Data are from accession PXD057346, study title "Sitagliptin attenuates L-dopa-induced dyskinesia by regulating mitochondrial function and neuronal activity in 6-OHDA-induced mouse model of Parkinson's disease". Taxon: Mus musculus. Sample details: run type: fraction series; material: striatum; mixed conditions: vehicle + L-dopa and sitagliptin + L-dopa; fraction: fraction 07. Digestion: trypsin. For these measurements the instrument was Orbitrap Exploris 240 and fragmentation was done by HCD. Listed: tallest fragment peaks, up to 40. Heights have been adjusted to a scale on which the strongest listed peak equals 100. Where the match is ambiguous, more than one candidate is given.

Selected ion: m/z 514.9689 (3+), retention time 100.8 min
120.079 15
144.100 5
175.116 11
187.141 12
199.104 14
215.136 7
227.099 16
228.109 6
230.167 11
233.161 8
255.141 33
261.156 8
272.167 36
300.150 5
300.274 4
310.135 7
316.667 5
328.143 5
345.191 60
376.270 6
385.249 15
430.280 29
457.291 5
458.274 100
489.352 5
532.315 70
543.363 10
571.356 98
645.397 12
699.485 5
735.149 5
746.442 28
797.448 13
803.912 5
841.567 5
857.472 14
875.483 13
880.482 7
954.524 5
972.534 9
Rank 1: (tmt)-DIIPETLFIPR (confidence 99%)
Modified residues: a TMT 6/10/11-plex tag on the N-terminus | Molecular formula: C70[13C]4H120N15[15N]O19 | Calculated monoisotopic mass: 1541.9020 Da | Matched intensity: 92% | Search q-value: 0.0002 | Observed mass: 1541.885 Da | Order not fixed by the main ion series: none
Interpreted peaks:
458.274 → b2
571.356 → b3
532.315 → y4
345.191 → b1
272.167 → y2
255.141 → y2-NH3
430.280 → a2
746.442 → y6
227.099 → PE internal
385.249 → y3
120.079 → imm(F)
199.104 → PE-CO internal
857.472 → y7-H2O
797.448 → b5
875.483 → y7
187.141 → TL-CO internal
645.397 → y5
230.167 → cleaved tag
175.116 → y1
543.363 → a3
972.534 → y8
233.161 → LF-CO internal
261.156 → LF internal
880.482 → b6-H2O
215.136 → TL internal
310.135 → PET-H2O internal
328.143 → PET internal
954.524 → y8-H2O